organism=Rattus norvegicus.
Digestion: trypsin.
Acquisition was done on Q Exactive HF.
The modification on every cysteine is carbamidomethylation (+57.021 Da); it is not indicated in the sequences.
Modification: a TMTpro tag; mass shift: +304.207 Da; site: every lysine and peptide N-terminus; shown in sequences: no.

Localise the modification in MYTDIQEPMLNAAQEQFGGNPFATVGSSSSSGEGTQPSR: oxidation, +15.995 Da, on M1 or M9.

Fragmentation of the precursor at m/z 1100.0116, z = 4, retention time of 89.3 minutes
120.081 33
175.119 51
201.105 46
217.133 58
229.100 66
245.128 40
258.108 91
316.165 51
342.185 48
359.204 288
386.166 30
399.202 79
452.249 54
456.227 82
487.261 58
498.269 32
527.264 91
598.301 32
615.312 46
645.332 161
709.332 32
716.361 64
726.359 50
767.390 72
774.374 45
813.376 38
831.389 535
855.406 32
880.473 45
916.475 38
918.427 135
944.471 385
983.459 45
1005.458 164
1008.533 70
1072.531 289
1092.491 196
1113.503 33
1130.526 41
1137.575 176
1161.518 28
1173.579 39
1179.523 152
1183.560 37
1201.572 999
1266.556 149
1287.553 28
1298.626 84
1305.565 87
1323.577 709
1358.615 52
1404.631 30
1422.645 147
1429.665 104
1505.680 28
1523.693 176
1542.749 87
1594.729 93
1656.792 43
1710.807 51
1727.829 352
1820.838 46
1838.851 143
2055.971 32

The modification is located at M1, i.e. M(ox)YTDIQEPMLNAAQEQFGGNPFATVGSSSSSGEGTQPSR. There is a fit between b(5) at 944.471, b(6) at 1072.531 and b(7) at 1201.572 and M1, and none between b(5) at 944.471, b(6) at 1072.531 and b(7) at 1201.572 and M9.

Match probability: 95%
Peak identities: imm. F 120.081; y(1) 175.119; internal PM-CO 201.105; internal PF-CO 217.133; internal PM 229.100; internal PF 245.128; internal QE 258.108; internal PFA 316.165; internal PML 342.185; y(3) 359.204; internal QEQ 386.166; b(1) 452.249; internal PMLN 456.227; y(4) 487.261; internal PMLNA 527.264; internal PMLNAA 598.301; b(2) 615.312; y(6) 645.332; b(3) 716.361; b(4)-CH4SO 767.390; y(7) 774.374; b(4)-H2O 813.376; b(4) 831.389; b(5)-CH4SO 880.473; a(5) 916.475; y(9) 918.427; b(5) 944.471; y(10) 1005.458; b(6)-CH4SO 1008.533; b(6) 1072.531; y(11) 1092.491; b(7)-CH4SO 1137.575; y(12)-H2O 1161.518; a(7) 1173.579; y(12) 1179.523; b(7)-H2O 1183.560; b(7) 1201.572; y(13) 1266.556; b(8) 1298.626; y(14)-H2O 1305.565; y(14) 1323.577; y(15)-H2O 1404.631; y(15) 1422.645; b(9) 1429.665; y(16)-H2O 1505.680; y(16) 1523.693; b(10) 1542.749; y(17) 1594.729; b(11) 1656.792; b(12)-NH3 1710.807; b(12) 1727.829; y(19)-H2O 1820.838; y(19) 1838.851; b(15) 2055.971